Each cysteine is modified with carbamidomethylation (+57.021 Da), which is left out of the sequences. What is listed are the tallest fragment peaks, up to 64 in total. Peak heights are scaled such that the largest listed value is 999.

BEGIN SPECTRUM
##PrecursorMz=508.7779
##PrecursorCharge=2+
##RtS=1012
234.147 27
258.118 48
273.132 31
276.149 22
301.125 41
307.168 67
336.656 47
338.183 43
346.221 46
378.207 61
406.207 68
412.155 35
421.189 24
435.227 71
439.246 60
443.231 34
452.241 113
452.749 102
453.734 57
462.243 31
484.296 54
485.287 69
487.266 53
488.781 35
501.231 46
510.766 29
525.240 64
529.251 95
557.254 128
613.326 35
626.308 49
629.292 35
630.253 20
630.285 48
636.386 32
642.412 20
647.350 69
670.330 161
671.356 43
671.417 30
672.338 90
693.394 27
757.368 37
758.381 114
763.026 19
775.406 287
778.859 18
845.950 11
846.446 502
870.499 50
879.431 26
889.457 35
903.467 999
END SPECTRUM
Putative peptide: IGAQYHLSK, probability 99%
Mods: none
Formula: C46H73N13O13
Calculated monoisotopic mass: 1015.5451 Da
Error: -3.8 ppm
Intensity explained: 54%
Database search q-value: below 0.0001
Protein: ElaA protein (SAMN05444388_104287, A0A1M5MTH6)
Protein positions: 113-121
Precursor neutral mass: 1015.541 Da
Peak assignments: y2 = 234.147, y5 = 647.350, y6 = 775.406, y7 = 846.446, y8 = 903.467, y8++ = 452.241, b6 = 670.330, y6-NH3 = 758.381, y8-H2O++ = 443.231, HLS internal = 338.183

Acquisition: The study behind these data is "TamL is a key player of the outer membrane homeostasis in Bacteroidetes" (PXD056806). Origin (species): Flavobacterium johnsoniae. Conditions of this sample: medium: CYE medium. The digesting enzyme was trypsin. The mass spectrometer was timsTOF Pro.